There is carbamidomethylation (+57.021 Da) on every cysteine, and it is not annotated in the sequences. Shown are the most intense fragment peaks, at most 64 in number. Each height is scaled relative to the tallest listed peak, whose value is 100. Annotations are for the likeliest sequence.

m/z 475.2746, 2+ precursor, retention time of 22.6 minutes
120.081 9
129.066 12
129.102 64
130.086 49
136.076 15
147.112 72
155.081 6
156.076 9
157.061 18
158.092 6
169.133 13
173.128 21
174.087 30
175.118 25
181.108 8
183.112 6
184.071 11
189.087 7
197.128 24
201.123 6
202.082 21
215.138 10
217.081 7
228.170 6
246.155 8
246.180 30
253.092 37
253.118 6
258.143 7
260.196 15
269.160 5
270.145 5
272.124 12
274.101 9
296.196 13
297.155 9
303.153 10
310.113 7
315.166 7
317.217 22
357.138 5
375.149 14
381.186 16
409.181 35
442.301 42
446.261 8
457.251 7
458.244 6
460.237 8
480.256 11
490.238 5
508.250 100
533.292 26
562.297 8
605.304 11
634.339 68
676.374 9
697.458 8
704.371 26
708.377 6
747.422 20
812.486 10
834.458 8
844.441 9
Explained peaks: y1 +K 147.112, y2 +V 246.180, y4 +PV 442.301, y7 +GVV 697.458, y8 +N[+0.9840] 812.486, b2 +HN[+0.9840] 253.092, b3 +G 310.113, b4 +V 409.181, b5 +V 508.250, b6 +P 605.304, b6^2 303.153, b7 +V 704.371, y1-H2O 129.102, y1-NH3 130.086, y2-H2O 228.170, b5-H2O 490.238, a4 381.186, a5 480.256, a7 676.374, N[+0.9840]GV internal 272.124, VVP internal 296.196
Plausible peptides:
- HN[+0.9840]GVVPVVK - 0.99
Calculated mass: 948.5393 Da
Intensity explained: 51%
Backbone bonds with an ion: 8 of 8
Source protein: Leucine--tRNA ligase, cytoplasmic (Lars1, Q8BMJ2)
Protein positions: 344-352
Protein's organism: Mus musculus

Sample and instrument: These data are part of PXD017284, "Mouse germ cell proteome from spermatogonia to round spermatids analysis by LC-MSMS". The sample analysed here came from Mus musculus. Proteins were subjected to digestion with trypsin. The instrument in this experiment was Q Exactive HF; ions were fragmented by HCD.